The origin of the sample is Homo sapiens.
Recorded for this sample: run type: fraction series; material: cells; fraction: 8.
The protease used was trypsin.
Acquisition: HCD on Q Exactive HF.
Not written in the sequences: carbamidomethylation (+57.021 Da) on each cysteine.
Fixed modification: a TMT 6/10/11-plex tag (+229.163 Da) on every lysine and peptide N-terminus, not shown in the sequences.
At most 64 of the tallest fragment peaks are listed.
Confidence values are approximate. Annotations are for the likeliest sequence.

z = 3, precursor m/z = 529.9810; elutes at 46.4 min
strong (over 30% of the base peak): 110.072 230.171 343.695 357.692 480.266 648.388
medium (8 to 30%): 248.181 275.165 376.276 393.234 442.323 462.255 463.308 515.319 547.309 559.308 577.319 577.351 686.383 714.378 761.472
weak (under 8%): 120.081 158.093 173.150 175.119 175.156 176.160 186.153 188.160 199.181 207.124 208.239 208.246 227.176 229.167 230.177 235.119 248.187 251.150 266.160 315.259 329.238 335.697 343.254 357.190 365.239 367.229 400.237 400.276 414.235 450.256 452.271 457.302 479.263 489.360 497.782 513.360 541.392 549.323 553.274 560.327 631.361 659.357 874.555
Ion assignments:
376.276  y1
463.308  y2
577.351  y3
648.388  y4
761.472  y5
874.555  y6
393.234  b1
480.266  b2
577.319  b3
714.378  b4
357.692  b4²⁺
414.235  b5²⁺
560.327  y3-NH3
631.361  y4-NH3
462.255  b2-H2O
559.308  b3-H2O
365.239  a1
452.271  a2
549.323  a3
686.383  a4
199.181  int. LL-CO
207.124  int. PH-CO
227.176  int. LL
235.119  int. PH
251.150  int. HL
110.072  imm(H)
230.171  whole tag
Possible identities:
#1 YSPHLLANSK - 0.99
Bonds covered: 9 of 9; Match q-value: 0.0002; Protein: Adenosine deaminase (ADA, P00813); Residues: 102-111; Order not fixed by the main ion series: none